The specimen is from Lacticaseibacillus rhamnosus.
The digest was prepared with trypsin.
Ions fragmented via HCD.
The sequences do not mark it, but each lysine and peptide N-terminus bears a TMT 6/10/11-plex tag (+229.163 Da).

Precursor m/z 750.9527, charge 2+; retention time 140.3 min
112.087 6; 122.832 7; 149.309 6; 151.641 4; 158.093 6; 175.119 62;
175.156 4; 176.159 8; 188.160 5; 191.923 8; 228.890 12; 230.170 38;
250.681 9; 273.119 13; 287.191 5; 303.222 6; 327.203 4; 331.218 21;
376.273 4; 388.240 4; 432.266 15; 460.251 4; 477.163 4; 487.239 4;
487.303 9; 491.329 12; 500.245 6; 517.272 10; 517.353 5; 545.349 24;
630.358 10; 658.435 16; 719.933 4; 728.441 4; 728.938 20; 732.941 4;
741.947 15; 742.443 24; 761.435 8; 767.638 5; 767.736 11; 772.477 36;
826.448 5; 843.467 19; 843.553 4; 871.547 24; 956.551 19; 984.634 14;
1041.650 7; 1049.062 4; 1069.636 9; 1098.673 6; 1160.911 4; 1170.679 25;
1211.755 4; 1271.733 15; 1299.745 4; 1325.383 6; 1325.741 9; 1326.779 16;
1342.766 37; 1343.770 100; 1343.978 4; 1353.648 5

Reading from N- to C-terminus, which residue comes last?
R, that is, arginine.

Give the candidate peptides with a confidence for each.
TTLLNVIGGLDR [99%]

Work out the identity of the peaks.
* 175.119 = y1+
* 230.170 = cleaved tag
* 772.477 = b5+
* 1170.679 = y11+
* 742.443 = parent-NH3++
* 871.547 = b6+
* 545.349 = b3+
* 331.218 = b1+
* 843.467 = y8+
* 956.551 = y9+
* 658.435 = b4+
* 1326.779 = b11+
* 741.947 = parent-H2O++
* 432.266 = b2+
* 984.634 = b7+
* 273.119 = y2-NH3+
* 630.358 = y6+
* 517.272 = y5+
* 1069.636 = y10+
* 1041.650 = b8+
* 500.245 = y5-NH3+
* 112.087 = immonium R-NH3
* 303.222 = a1+
* 1098.673 = b9+
* 158.093 = y1-NH3+
* 517.353 = a3+
* 826.448 = y8-NH3+
* 460.251 = y4+
* 1211.755 = b10+
* 843.553 = a6+
* 327.203 = internal LNV

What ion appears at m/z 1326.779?
mz=1326.779; ion=b11+; description=the first 11 residues (TTLLNVIGGLD), charge 1+

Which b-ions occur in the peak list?
b1, b2, b3, b4, b5, b6, b7, b8, b9, b10 and b11.

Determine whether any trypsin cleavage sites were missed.
None were missed.

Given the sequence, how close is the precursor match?
The m/z should be 750.9510 in theory, so the error is +2.3 ppm.